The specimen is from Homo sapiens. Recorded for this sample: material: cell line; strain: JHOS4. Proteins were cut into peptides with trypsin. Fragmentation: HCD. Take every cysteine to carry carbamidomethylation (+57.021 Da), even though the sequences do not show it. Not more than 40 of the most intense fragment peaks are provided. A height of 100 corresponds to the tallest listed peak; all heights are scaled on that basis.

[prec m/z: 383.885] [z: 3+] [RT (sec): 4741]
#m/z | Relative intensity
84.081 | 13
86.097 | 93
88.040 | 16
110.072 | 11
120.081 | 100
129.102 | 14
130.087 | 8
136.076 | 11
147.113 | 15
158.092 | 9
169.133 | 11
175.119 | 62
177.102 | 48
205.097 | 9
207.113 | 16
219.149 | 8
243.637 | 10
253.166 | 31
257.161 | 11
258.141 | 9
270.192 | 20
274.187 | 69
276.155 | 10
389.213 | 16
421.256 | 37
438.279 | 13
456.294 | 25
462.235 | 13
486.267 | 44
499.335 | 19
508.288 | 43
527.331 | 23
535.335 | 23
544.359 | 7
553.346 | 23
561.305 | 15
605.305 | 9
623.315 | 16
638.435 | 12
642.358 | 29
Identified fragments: immonium L/I = 86.097, immonium D = 88.040, immonium F = 120.081, y1-NH3+ = 158.092, y1+ = 175.119, b2-NH3+ = 253.166, y2-NH3+ = 257.161, b2+ = 270.192, y2+ = 274.187, y3+ = 421.256, b4-H2O+ = 438.279, b4+ = 456.294, a5+ = 499.335, y4+ = 508.288, b5+ = 527.331, y5-H2O+ = 605.305, y5+ = 623.315, b6+ = 642.358
What it could be:
#1 LRVSADSFVR (99%)
Mods: none | Protein: DNA replication complex GINS protein PSF2 (GINS2, Q9Y248) | Protein positions: 128-137